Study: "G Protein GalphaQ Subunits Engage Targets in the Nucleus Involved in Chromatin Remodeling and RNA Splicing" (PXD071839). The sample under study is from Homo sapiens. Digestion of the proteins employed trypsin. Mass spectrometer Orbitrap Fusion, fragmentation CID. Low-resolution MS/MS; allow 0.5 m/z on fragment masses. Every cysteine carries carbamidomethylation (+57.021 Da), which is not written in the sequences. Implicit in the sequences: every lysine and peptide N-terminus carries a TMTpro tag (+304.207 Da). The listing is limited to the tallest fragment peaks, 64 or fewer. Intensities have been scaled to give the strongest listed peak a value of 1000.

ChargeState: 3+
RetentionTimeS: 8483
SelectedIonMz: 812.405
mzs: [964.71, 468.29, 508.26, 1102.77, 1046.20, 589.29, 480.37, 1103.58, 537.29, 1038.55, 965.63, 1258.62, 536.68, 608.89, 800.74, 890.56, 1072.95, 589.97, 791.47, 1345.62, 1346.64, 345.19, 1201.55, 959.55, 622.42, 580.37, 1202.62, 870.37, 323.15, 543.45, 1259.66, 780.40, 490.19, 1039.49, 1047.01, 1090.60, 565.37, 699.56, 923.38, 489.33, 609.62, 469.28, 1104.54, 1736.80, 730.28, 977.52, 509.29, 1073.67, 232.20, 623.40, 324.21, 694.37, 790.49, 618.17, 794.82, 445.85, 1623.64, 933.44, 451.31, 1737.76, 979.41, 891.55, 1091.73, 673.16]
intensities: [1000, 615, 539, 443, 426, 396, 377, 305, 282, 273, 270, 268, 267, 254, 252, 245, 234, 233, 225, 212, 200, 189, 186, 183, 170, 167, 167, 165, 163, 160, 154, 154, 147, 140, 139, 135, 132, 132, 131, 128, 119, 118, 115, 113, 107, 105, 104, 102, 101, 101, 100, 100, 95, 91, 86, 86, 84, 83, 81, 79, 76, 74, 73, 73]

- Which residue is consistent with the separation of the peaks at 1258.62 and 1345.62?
  With a residue mass of 87.03, serine (S) matches the gap of 87.00.

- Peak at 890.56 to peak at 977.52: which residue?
  Here the gap is 86.96, a match for serine (S) with its residue mass of 87.03.

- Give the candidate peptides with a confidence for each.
  YPPEVSISGYDDNWYLGR
Probability correct: 99%

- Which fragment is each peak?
  964.71 -> b14++ | 468.29 -> b1 | 508.26 -> y4 | 1102.77 -> b16++ | 1046.20 -> b15++ | 589.29 -> b8++ | 537.29 -> a2 | 1038.55 -> y8 | 1258.62 -> y10 | 608.89 -> b9-H2O++ | 890.56 -> b5 | 791.47 -> b4 | 1345.62 -> y11 | 1346.64 -> y11 isotope | 345.19 -> y3 | 1201.55 -> y9 | 959.55 -> b6-H2O | 1202.62 -> y9 isotope | 1259.66 -> y10 isotope | 1039.49 -> y8 isotope | 1090.60 -> b7 | 565.37 -> b2 | 699.56 -> b10++ | 923.38 -> y7 | 489.33 -> b6++ | 469.28 -> b1 isotope | 730.28 -> y12++ | 977.52 -> b6 | 509.29 -> y4 isotope | 232.20 -> y2 | 694.37 -> y5 | 790.49 -> y6-H2O | 618.17 -> b9++ | 445.85 -> b5++ | 891.55 -> b5 isotope | 1091.73 -> b7 isotope | 673.16 -> y11++

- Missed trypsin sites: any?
  The peptide contains none.

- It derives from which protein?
  Nectin-2 (NECTIN2, Q92692), residues 259 to 276.

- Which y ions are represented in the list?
  y2, y3, y4, y5, y7, y8, y9, y10, y11 and y12.